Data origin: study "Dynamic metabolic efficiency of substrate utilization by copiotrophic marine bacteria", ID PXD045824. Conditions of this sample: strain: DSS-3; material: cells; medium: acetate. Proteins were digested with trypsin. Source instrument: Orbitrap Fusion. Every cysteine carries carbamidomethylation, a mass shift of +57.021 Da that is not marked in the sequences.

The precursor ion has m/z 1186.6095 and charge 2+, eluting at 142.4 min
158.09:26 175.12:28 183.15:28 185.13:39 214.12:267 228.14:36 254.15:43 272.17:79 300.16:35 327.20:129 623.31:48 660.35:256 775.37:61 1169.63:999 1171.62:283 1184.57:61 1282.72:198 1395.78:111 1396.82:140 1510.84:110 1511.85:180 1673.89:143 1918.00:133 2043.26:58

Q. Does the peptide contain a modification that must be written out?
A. No modifications to list.

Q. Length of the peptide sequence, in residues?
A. Peptide length = 22 residues.

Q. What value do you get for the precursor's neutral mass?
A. (m/z − 1.00728) × 2 = 2371.204 Da.

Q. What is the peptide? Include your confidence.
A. VNIEGGEYDLLPALLDSGLMPR
Certainty: 0.99

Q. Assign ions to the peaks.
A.
y1-NH3: 158.09
y1: 175.12
internal-AL: 185.13
b2: 214.12
internal-NI: 228.14
y2: 272.17
internal-IEG: 300.16
b3: 327.20
y6: 660.35
y7: 775.37
y11: 1169.63
y12: 1282.72
y13: 1395.78
y14: 1510.84
y14 isotope: 1511.85
y15: 1673.89

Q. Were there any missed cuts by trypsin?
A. No.